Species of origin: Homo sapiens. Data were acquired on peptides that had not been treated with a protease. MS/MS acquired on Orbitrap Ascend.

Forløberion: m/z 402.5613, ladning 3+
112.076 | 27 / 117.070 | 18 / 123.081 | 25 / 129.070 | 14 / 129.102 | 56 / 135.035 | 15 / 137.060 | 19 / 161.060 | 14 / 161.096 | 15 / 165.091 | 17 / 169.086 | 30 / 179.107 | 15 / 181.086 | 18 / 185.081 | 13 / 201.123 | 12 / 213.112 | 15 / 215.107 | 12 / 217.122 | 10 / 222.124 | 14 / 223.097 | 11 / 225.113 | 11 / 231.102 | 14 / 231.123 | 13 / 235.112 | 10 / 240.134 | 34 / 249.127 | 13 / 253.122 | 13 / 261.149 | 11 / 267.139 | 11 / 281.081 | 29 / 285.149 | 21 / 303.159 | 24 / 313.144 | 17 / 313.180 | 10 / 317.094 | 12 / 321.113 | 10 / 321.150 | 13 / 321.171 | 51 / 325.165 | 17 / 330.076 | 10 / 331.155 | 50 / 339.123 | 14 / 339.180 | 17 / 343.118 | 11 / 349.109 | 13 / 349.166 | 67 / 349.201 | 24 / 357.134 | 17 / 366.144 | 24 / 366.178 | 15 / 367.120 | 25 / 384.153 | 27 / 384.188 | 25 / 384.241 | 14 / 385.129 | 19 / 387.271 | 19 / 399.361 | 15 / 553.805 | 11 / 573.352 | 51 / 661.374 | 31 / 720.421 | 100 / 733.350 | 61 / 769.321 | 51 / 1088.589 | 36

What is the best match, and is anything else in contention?
VEKEFWRLV
Match probability: 99%

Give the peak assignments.
720.421 is y_5, 573.352 is y_4, 1088.589 is b_8, 387.271 is y_3, 201.123 is a_2, 553.805 is y_8²⁺

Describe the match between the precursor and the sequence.
Theoretical m/z = 402.5608, thus error = +1.3 ppm.

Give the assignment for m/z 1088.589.
m/z 1088.589 corresponds to b_8, i.e. the first 8 residues (VEKEFWRL), charge 1+.

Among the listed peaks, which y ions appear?
y3, y4, y5 and y8.